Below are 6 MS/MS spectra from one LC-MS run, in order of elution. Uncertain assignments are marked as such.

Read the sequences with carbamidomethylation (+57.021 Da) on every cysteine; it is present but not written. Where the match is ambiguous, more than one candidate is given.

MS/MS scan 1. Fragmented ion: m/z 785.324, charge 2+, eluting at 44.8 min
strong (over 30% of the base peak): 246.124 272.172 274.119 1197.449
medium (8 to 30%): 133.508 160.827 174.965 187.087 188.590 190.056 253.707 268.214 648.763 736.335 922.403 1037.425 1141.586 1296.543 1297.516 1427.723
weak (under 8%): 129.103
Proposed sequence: SWVCDGEADCKDK
Conf.: 0.90
PTMs: only the fixed ones; Monoisotopic mass: 1568.6235 Da; Organism: Mus musculus; Order taken from the database: S1-W2, G6-E7, A8-K13
Annotation:
736.335: y6
922.403: y8 +GE
1037.425: y9 +D
1197.449: y10 +C
1296.543: y11 +V
648.763: y11++
274.119: b2 +SW
129.103: y1-H2O
246.124: a2

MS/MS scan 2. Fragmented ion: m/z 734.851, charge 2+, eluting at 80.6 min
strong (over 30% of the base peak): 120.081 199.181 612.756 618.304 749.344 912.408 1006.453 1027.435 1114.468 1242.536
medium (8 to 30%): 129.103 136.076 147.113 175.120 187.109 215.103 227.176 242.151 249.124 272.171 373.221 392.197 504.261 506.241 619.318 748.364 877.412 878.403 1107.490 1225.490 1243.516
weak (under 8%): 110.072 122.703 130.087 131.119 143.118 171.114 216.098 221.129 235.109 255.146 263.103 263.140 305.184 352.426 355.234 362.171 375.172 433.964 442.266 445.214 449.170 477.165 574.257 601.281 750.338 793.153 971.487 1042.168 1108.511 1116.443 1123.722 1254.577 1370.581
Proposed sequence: LLQSDYMNMTPR
Conf.: 0.99
PTMs: none; Monoisotopic mass: 1467.6850 Da; Organism: Mus musculus; Order taken from the database: none
Annotation:
175.120: y1 +R
272.171: y2 +P
373.221: y3 +T
504.261: y4 +M
618.304: y5 +N
749.344: y6 +M
375.172: y6++
912.408: y7 +Y
1027.435: y8 +D
1114.468: y9 +S
1242.536: y10 +Q
227.176: b2 +LL
355.234: b3 +Q
442.266: b4 +S
255.146: y2-NH3
601.281: y5-NH3
1225.490: y10-NH3
612.756: y10-H2O++
199.181: a2
216.098: internal QS
242.151: internal LQ
136.076: Y immonium

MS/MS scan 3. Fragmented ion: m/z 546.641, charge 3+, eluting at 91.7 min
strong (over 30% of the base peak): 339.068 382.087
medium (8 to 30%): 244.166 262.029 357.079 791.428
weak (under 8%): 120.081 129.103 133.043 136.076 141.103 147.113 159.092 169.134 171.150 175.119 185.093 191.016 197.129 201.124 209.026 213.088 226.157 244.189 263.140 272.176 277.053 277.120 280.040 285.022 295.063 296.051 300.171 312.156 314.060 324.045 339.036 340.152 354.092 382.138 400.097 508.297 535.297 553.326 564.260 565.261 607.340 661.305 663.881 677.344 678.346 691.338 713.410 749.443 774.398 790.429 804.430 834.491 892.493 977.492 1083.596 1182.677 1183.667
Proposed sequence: DPVLRPGVLGNFEPK
Conf.: 0.90
PTMs: none; Monoisotopic mass: 1636.8937 Da; Organism: Mus musculus; Order taken from the database: R5-V8, G10-E13
Annotation:
147.113: y1 +K
244.166: y2 +P
691.338: y6
804.430: y7 +L
607.340: y11++
663.881: y12++ +L
713.410: y13++ +V
508.297: y14+++ +P
213.088: b2 +DP
312.156: b3 +V
834.491: b8
129.103: y1-H2O
226.157: y2-H2O
185.093: a2
120.081: F immonium

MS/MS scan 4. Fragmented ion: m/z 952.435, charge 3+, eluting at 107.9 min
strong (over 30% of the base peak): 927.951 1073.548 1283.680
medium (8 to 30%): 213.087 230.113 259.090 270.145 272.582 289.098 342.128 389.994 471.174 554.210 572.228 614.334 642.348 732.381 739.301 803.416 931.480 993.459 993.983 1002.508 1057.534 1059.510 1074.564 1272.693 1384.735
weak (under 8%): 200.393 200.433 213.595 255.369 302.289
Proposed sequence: SSLCQYMMPDEETPLAAQAYGLSHR
Conf.: 0.90
PTMs: only the fixed ones; Monoisotopic mass: 2854.2724 Da; Organism: Mus musculus; Order taken from the database: S1-Y6, P9-E12, P14-L15, Y20-R25
Annotation:
732.381: y6
803.416: y7 +A
931.480: y8 +Q
1002.508: y9 +A
1073.548: y10 +A
1283.680: y12 +PL
642.348: y12++
1384.735: y13 +T
927.951: y17++
993.459: y18++ +M
739.301: b6
270.145: b3-H2O
213.087: internal PD
259.090: internal EE
289.098: internal CQ
342.128: internal PDE
471.174: internal PDEE
554.210: internal QYMM

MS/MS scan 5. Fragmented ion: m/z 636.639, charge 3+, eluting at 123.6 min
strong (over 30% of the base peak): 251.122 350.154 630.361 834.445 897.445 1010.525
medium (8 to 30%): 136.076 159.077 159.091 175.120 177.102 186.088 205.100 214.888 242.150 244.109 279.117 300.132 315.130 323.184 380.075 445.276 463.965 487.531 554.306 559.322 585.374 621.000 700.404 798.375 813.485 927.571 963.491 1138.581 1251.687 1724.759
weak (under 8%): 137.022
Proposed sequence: MFAIYDGFEGFANGQIK
Conf.: 0.90
PTMs: none; Monoisotopic mass: 1906.8924 Da; Organism: Mus musculus; Order taken from the database: M1-F2, I4-F8, G10-F11, G14-K17
Annotation:
445.276: y4
559.322: y5 +N
630.361: y6 +A
834.445: y8 +GF
963.491: y9 +E
279.117: b2 +MF
350.154: b3 +A
251.122: a2
186.088: internal AN
242.150: internal QI
300.132: internal NGQ
136.076: Y immonium
Further peaks fit a co-eluting peptide: DAQVGWIQIVEDLHER, 3+, precursor 636.66. Ions: y1 175.120, b3 315.130, y4 554.306, y6 798.375, y7 897.445, y8 1010.525, y9 1138.581

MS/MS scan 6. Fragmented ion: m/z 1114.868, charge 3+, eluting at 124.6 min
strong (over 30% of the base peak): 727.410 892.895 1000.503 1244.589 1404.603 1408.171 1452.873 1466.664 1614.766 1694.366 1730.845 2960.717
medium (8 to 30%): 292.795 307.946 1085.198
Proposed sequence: QFRPPMGSYCLEFPAGFIEDGESPEAAALR
Conf.: 0.60
Annotation:
727.410: y7
1000.503: y10 +GES
1244.589: y12 +ED
1466.664: b12
1614.766: y16-H2O

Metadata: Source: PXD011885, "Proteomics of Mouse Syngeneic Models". Taxonomy: Mus musculus. Ten commonly used mouse syngeneic tumor models were characterised by proteomics, alongside genomics and transcriptomics, to compare them with human tumors for immuno-oncology model selection. Cells grown in vitro and tumors grown in immunocompetent strain-matched mice were split into membrane-enriched and soluble fractions. These runs are membrane fractions, one per model. Sample conditions: strain: EL4; tumor type: T cell lymphoma; extract: membrane-enriched fraction. Protease: trypsin. Spectra from Q Exactive, fragmentation method HCD.